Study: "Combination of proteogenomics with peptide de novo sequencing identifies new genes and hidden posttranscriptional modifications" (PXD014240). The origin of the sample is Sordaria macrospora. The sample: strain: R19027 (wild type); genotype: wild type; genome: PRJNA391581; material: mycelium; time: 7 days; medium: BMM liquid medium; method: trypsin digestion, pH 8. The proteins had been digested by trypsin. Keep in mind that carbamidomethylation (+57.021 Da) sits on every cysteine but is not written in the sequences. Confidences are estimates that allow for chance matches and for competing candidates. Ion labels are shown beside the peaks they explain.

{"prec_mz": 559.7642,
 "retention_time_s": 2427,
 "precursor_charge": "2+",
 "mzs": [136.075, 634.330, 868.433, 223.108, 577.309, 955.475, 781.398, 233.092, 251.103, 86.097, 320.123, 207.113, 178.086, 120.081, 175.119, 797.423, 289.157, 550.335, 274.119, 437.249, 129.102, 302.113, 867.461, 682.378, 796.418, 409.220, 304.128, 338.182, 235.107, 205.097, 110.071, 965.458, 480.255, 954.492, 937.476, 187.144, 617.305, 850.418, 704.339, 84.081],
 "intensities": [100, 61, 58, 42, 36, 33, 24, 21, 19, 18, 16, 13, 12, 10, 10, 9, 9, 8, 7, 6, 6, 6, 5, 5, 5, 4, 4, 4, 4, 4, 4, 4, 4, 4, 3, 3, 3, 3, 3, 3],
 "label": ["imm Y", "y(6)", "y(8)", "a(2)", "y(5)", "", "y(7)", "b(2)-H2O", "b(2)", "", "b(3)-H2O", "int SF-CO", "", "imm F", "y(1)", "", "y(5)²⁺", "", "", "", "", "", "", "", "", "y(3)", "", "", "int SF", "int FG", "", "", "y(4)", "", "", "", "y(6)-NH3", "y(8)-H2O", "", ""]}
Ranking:
1. YSSFGPASFR 0.90
Mass error: -4.8 ppm
Bonds covered: 7 of 9
Source protein: NADP-dependent oxidoreductase domain-containing protein (SMACR_04649, A0A8S8ZGR5)
Protein positions: 325-334
Species: Sordaria macrospora
Precursor neutral mass: 1117.514 Da
Peptide ends: one end was not made by the enzyme
Order not shown by the fragments: Y1-S2, S8-F9